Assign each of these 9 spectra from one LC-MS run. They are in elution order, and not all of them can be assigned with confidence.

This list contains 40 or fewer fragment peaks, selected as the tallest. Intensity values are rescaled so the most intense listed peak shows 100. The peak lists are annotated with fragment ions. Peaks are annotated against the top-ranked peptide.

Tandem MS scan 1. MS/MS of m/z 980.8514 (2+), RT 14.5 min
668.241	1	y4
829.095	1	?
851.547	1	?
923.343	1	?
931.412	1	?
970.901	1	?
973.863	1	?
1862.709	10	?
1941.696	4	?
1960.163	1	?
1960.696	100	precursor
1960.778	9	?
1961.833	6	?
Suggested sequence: GYDRGY(+79.97)DDRDYY(+79.97)SR
How sure: very weak, 15%
Runners-up: GYDRGY(+79.97)DDRDY(+79.97)YSR - very weak, 15%; GY(+79.97)DRGYDDRDYY(+79.97)SR - very weak, 10%; GY(+79.97)DRGYDDRDY(+79.97)YSR - very weak, 10%; none of these - weak, 50%
Too few site-determining ions to place the modification firmly.

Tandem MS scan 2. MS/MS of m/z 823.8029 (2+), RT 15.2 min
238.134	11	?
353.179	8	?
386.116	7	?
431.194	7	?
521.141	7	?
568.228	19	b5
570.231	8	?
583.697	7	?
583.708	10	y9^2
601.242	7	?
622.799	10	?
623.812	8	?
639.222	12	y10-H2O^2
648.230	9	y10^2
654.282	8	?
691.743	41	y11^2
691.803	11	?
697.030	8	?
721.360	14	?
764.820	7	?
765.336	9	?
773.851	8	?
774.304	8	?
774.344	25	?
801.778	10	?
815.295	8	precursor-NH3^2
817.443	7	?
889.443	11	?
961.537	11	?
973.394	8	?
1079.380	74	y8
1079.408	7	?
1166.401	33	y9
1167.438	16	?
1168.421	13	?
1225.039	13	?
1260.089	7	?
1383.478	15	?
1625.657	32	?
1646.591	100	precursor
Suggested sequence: TYSESPY(+79.97)DTDC(+57.02)TK
How sure: strong, 85%
Runners-up: none of these - very weak, 15%
Theoretical neutral mass: 1645.5855 Da | Intensity explained: 48%

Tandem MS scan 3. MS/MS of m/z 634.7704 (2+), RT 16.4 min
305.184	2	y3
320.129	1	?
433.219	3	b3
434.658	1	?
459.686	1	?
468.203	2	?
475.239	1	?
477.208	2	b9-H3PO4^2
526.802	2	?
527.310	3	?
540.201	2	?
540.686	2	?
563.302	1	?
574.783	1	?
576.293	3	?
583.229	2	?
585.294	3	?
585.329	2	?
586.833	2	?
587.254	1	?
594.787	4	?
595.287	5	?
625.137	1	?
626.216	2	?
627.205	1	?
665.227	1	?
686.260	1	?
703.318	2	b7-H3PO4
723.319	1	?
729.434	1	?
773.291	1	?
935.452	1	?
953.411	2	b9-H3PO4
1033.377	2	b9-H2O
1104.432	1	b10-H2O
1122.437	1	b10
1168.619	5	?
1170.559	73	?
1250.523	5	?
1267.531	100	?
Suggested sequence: REFSGGS(+79.97)YSAK
How sure: weak, 45%
Runners-up: REFS(+79.97)GGSYSAK - weak, 45%; none of these - very weak, 10%
Too few site-determining ions to place the modification firmly.

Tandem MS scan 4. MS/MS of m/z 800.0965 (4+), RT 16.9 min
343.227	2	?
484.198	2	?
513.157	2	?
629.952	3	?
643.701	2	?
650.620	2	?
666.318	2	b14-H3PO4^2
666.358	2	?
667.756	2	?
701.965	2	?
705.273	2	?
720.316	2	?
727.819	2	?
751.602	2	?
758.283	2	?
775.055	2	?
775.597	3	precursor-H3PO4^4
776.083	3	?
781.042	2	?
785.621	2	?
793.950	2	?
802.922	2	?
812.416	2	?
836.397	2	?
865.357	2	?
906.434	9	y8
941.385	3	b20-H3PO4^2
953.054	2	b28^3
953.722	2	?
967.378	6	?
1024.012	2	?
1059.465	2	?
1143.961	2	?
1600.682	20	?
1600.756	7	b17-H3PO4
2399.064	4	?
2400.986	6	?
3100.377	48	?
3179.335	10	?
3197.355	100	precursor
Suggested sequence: DAAS(+79.97)KPSGEGSFSKPGDGGS(+79.97)PSKPSDHEPPK
How sure: very weak, 20%
Runners-up: DAASKPS(+79.97)GEGSFSKPGDGGS(+79.97)PSKPSDHEPPK - very weak, 15%; DAASKPSGEGS(+79.97)FSKPGDGGS(+79.97)PSKPSDHEPPK - very weak, 10%; DAASKPSGEGSFS(+79.97)KPGDGGS(+79.97)PSKPSDHEPPK - very weak, 5%; none of these - weak, 50%
Too few site-determining ions to place the modification firmly.

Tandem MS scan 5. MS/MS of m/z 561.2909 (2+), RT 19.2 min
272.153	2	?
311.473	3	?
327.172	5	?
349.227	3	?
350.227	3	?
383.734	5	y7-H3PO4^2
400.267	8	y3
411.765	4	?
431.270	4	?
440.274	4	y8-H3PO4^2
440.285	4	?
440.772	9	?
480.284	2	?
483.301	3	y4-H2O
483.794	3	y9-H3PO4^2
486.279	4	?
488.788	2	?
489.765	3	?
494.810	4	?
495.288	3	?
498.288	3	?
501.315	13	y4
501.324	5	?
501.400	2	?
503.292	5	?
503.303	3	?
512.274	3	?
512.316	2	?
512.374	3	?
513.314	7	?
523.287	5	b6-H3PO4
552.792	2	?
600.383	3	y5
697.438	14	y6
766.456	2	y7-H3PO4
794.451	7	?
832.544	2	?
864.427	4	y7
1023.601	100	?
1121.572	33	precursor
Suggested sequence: GSLS(+79.97)PVTKPR
How sure: very strong, 99%
Theoretical neutral mass: 1120.5642 Da | Intensity explained: 33%

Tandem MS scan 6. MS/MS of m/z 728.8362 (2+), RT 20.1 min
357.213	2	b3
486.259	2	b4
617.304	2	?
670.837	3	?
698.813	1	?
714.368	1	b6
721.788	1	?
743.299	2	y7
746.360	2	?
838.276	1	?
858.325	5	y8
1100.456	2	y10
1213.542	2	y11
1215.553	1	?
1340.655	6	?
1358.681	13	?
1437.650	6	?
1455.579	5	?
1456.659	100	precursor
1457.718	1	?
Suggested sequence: DKIELDSSS(+79.97)PASK
How sure: weak, 45%
Runners-up: DKIELDSSSPAS(+79.97)K - very weak, 15%; DKIELDSS(+79.97)SPASK - very weak, 15%; DKIELDS(+79.97)SSPASK - very weak, 10%
Too few site-determining ions to place the modification firmly.

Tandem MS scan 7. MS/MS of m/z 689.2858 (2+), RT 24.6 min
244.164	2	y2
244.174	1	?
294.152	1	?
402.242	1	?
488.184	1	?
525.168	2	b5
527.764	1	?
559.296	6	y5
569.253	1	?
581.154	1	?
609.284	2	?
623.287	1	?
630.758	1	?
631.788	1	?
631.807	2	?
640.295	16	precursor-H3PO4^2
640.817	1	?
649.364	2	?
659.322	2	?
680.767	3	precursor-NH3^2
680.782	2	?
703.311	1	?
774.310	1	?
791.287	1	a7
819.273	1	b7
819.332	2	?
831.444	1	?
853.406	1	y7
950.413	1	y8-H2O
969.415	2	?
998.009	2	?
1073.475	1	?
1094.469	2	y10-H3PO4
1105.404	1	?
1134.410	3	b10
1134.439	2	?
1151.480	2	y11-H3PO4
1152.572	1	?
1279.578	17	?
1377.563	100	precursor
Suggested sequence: KGS(+79.97)GDYMPMSPK
How sure: strong, 90%
Theoretical neutral mass: 1376.5506 Da | Intensity explained: 72%

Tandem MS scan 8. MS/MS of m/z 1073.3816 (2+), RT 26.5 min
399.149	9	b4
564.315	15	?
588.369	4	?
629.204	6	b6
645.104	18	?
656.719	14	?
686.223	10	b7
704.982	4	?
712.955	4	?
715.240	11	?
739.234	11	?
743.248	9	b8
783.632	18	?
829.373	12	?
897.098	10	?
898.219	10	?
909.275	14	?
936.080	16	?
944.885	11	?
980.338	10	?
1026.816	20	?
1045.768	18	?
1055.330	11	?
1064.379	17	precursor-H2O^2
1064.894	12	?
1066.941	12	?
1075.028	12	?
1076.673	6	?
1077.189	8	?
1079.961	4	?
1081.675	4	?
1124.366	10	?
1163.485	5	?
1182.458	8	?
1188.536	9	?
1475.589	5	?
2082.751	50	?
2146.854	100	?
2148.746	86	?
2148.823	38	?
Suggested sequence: GGHM(+15.99)DDGGYS(+79.97)MNFNMSSSR
How sure: very weak, 15%
Runners-up: GGHM(+15.99)DDGGYSMNFNMS(+79.97)SSR - very weak, 10%; GGHM(+15.99)DDGGYSMNFNMSS(+79.97)SR - very weak, 10%; GGHM(+15.99)DDGGY(+79.97)SMNFNMSSSR - very weak, 10%; none of these - weak, 55%
Too few site-determining ions to place the modification firmly.

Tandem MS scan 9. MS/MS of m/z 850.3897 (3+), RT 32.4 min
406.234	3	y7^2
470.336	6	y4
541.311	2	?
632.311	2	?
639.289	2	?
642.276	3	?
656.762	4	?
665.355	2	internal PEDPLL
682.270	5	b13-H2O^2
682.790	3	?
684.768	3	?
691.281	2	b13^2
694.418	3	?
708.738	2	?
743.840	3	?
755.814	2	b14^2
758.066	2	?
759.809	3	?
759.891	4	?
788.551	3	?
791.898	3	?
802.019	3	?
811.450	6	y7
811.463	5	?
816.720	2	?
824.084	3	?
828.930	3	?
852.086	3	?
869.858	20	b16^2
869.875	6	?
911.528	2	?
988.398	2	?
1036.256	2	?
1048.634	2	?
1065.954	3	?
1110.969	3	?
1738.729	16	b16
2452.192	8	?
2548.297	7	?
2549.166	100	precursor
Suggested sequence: KVSGDS(+79.97)SHTETTAEEVPEDPLLK
How sure: very weak, 15%
Runners-up: KVSGDSS(+79.97)HTETTAEEVPEDPLLK - very weak, 10%; KVS(+79.97)GDSSHTETTAEEVPEDPLLK - very weak, 10%; KVSGDSSHTETT(+79.97)AEEVPEDPLLK - very weak, 10%; none of these - weak, 55%
Too few site-determining ions to place the modification firmly.

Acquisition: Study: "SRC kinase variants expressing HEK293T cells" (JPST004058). In terms of species, the sample is from Homo sapiens. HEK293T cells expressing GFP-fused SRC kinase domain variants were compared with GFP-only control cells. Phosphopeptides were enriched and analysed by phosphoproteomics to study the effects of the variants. The sample: strain: HEK293T; material: cell lysate; extract: TiO2 phosphopeptide enrichment. Proteolysis: trypsin.